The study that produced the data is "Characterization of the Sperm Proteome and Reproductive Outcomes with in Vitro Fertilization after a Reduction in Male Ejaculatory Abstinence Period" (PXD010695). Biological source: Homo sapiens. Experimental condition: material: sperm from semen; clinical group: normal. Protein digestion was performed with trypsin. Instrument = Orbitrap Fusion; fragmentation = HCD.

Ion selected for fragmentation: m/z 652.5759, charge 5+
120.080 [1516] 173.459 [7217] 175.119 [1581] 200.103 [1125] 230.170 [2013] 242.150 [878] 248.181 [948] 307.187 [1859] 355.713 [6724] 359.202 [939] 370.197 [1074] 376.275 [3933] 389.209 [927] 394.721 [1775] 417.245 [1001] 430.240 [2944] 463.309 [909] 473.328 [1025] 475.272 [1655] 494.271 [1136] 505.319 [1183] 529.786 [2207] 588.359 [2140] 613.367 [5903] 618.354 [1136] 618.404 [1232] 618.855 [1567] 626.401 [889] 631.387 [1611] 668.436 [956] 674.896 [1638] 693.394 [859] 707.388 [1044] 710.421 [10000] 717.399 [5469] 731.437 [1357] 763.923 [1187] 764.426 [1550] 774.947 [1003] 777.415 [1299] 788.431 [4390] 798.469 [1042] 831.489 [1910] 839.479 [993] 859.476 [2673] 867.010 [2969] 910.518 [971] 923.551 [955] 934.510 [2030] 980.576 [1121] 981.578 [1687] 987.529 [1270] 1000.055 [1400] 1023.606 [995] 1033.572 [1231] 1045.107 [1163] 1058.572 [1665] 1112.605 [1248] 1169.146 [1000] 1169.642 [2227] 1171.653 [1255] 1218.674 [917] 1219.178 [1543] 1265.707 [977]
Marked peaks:
m/z 710.421: y6
m/z 355.713: y6^2+
m/z 613.367: y5
m/z 717.399: b5
m/z 788.431: b6
m/z 867.010: y15^2+
m/z 859.476: b7
m/z 1169.642: b20^2+ isotope
m/z 588.359: b4
m/z 230.170: whole tag
m/z 831.489: y14^2+
m/z 307.187: y5^2+
m/z 1058.572: b9
m/z 475.272: b3
m/z 631.387: y11^2+
m/z 175.119: y1
m/z 1219.178: b21^2+ isotope
m/z 987.529: b8
m/z 1171.653: b10
m/z 1112.605: b19^2+
m/z 200.103: internal-AQ
m/z 980.576: y17^2+
m/z 774.947: y13^2+
m/z 417.245: y3
m/z 1169.146: b20^2+
m/z 923.551: y16^2+
m/z 1218.674: b21^2+
m/z 242.150: internal-LQ
m/z 693.394: y6-NH3
Putative peptide: [+229.1629]-TGSLEAAQALQNLALMRPELVIPPVLER 0.99
Chemical formula: C142[13C]4H249N38[15N]O42S
Theoretical neutral mass: 3257.8373 Da
Mass error: +1.8 ppm
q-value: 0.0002
Protein match: Proteasome activator complex subunit 4 (PSME4, Q14997)
Species: Homo sapiens
Neutral mass: 3257.843 Da